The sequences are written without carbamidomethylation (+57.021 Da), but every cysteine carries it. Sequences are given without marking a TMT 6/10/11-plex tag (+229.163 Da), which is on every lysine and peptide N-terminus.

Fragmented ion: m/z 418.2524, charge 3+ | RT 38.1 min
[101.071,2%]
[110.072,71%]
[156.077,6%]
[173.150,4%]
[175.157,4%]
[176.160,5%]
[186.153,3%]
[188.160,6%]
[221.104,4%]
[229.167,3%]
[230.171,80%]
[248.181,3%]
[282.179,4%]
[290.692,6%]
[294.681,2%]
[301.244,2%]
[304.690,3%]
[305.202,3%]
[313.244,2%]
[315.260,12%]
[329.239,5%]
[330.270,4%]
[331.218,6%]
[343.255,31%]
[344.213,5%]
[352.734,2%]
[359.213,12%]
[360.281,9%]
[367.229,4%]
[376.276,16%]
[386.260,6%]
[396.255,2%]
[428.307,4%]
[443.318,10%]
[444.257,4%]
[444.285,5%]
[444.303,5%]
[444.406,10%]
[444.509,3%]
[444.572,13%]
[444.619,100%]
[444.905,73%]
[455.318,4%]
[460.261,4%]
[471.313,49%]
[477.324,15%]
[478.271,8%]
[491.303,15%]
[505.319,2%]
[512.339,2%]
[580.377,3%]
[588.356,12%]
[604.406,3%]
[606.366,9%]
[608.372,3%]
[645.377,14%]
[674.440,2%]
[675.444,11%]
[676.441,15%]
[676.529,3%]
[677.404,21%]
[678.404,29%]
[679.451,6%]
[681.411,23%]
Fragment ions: 491.303 -> y2 +KD, 588.356 -> y3 +P, 294.681 -> y3^2, 645.377 -> y4 +G, 343.255 -> b1 +L, 471.313 -> b2 +Q, 608.372 -> b3 +H, 304.690 -> b3^2, 315.260 -> a1, 443.318 -> a2, 580.377 -> a3, 512.339 -> internal-GPK, 101.071 -> imm(Q), 110.072 -> imm(H), 230.171 -> cleaved tag
What it could be:
1. LQHGPKD (confidence 0.90)
PTMs: only the fixed ones | Molecular formula: C50[13C]8H95N13[15N]2O15 | Calculated monoisotopic mass: 1251.7341 Da | Error: +1.0 ppm | Intensity explained: 38% | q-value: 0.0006 | Species: Homo sapiens | Termini: one end was not made by the enzyme | Order taken from the database: K6-D7

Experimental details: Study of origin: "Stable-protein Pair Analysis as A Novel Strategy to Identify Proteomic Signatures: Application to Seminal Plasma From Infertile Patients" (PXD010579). Sample: Homo sapiens. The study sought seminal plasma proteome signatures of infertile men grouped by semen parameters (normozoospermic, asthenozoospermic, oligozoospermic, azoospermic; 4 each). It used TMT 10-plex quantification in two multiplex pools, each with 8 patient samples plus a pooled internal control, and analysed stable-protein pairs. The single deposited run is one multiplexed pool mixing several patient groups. Experimental condition: material: seminal plasma. Digested with trypsin. Spectra were recorded on LTQ Orbitrap Velos using HCD fragmentation.